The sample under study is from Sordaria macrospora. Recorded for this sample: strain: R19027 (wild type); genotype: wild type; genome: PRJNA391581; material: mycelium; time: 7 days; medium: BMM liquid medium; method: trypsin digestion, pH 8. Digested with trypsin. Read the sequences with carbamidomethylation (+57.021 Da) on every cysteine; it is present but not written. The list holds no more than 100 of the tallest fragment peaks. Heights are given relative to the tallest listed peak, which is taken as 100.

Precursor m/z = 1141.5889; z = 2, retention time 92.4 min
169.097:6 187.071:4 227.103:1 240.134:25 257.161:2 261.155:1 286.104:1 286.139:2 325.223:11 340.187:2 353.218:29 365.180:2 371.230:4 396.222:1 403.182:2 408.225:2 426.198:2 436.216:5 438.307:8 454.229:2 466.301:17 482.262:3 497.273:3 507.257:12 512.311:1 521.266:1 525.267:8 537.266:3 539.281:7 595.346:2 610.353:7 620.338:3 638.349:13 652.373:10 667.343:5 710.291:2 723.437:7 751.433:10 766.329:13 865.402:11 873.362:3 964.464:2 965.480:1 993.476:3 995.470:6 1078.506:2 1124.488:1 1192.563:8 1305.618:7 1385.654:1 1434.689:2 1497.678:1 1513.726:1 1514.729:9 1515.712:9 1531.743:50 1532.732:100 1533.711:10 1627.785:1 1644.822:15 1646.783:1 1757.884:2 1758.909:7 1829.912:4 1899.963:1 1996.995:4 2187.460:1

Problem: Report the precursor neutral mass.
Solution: 2281.163 Da [(m/z − 1.00728) × 2].

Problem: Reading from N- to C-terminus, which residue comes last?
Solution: K = lysine.

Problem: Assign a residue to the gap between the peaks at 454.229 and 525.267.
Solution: The residue mass of alanine (A) is 71.037, which matches the gap of 71.038.

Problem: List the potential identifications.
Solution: EGVPAALLPEINNVVNDEFNK
Conf.: 99%

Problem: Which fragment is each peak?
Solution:
- 261.155: y2
- 408.225: y3
- 537.266: y4
- 766.329: y6
- 865.402: y7
- 964.464: y8
- 1078.506: y9
- 1192.563: y10
- 1305.618: y11
- 1434.689: y12
- 1531.743: y13
- 1644.822: y14
- 1757.884: y15
- 1899.963: y17
- 1996.995: y18
- 187.071: b2
- 286.139: b3
- 454.229: b5
- 525.267: b6
- 638.349: b7
- 751.433: b8
- 1513.726: y13-H2O
- 1514.729: y13-NH3
- 1627.785: y14-NH3
- 365.180: b4-H2O
- 436.216: b5-H2O
- 507.257: b6-H2O
- 620.338: b7-H2O
- 497.273: a6
- 610.353: a7
- 723.437: a8
- 240.134: int(PAA)
- 340.187: int(LPE)
- 353.218: int(PAAL)
- 466.301: int(PAALL)
- 667.343: int(PEINNV)

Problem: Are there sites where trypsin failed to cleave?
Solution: No.

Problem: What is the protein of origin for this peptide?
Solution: Uncharacterized protein (SMACR_05716, A0A8S8ZW55), residues 49 to 69.

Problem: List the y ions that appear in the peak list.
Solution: y2, y3, y4, y6, y7, y8, y9, y10, y11, y12, y13, y14, y15, y17 and y18.

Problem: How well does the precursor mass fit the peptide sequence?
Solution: Error +1.8 ppm vs. calculated m/z 1141.5868.